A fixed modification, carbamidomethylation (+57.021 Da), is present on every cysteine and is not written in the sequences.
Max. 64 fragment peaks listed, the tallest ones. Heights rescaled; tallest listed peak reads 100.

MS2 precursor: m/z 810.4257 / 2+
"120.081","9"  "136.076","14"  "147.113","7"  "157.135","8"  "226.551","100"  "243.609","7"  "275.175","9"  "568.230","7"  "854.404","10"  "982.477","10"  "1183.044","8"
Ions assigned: {"147.11": "y1 +K", "275.18": "y3 +GA", "854.40": "y8", "982.48": "y9 +Q", "157.14": "a2", "120.08": "Imm-F"}
Best match: LAGPSLVQM(+15.99)FIGDGAK
Chance of being right: 0.90
Not ruled out: -
Modified residues: oxidation on M9
Error: -1.3 ppm
Intensity explained: 28%
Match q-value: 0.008
Residues the ladder does not order: L1-V7, M9-D13, G14-A15

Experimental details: Sample organism: Fomitopsis pinicola. The peptides come from proteins digested with trypsin. Analysis was carried out on Orbitrap Exploris 480.